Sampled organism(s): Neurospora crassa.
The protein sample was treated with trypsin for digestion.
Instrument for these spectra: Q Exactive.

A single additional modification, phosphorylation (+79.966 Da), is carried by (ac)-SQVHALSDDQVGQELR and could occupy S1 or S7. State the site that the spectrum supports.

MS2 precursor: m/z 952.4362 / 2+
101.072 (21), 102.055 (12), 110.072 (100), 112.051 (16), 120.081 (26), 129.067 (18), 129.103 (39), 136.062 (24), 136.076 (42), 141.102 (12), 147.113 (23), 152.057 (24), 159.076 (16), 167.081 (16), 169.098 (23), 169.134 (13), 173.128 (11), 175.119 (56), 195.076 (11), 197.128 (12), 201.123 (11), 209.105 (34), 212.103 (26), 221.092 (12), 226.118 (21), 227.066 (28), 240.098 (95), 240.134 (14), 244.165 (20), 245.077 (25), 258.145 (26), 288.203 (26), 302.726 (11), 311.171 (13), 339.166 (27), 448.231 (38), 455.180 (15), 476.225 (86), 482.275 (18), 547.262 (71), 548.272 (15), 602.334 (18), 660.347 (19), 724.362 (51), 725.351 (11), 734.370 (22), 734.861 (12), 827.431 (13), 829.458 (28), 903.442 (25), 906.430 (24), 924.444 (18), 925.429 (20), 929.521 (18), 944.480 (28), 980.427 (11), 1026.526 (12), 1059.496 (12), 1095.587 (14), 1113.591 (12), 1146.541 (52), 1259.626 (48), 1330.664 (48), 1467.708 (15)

Agreement with y10 at 1146.541, y11 at 1259.626 and y12 at 1330.664 is found for S1 but not for S7. S1 is the modified position, so the peptide reads (ac)-S(ph)QVHALSDDQVGQELR.

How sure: strong, 90%
Peak annotations: [(175.119, "y1 +R"), (288.203, "y2 +L"), (602.334, "y5 +GQE"), (829.458, "y7 +QV"), (944.480, "y8 +D"), (1059.496, "y9 +D"), (1146.541, "y10 +S"), (1259.626, "y11 +L"), (1330.664, "y12 +A"), (1467.708, "y13 +H"), (734.370, "y13(2+)"), (725.351, "y13-H2O(2+)"), (240.098, "b2-H3PO4"), (339.166, "b3-H3PO4"), (476.225, "b4-H3PO4"), (547.262, "b5-H3PO4"), (660.347, "b6-H3PO4"), (903.442, "p-H3PO4(2+)"), (173.128, "internal LS-CO"), (201.123, "internal LS"), (209.105, "internal HA"), (101.072, "Q immonium"), (102.055, "E immonium"), (110.072, "H immonium")]